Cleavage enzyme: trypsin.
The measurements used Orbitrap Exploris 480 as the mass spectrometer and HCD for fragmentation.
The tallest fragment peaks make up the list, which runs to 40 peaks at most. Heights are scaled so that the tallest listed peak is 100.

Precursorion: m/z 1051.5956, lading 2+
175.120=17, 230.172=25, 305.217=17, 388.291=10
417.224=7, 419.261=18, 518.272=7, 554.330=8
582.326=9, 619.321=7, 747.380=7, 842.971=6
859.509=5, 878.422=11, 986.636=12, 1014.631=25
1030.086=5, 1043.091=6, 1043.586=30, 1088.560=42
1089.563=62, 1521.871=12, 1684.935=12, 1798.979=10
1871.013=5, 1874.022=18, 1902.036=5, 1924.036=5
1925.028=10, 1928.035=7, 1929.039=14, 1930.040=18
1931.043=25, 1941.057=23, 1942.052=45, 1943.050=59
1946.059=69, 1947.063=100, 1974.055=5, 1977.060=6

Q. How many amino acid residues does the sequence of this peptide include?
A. 13 residues.

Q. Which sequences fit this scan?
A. {"(+304.21)-NYK(+304.21)PIMQTTGNAR": "99%"}

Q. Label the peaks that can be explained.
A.
* 1088.560 = y10
* 1014.631 = b3
* 419.261 = b1
* 175.120 = y1
* 305.217 = tag ion
* 986.636 = a3
* 878.422 = y8
* 582.326 = b2
* 554.330 = a2
* 619.321 = y6
* 747.380 = y7
* 518.272 = y5
* 417.224 = y4
* 1043.091 = p-NH3++

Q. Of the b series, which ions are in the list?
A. b1, b2 and b3.

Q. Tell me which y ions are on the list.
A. y1, y4, y5, y6, y7, y8 and y10.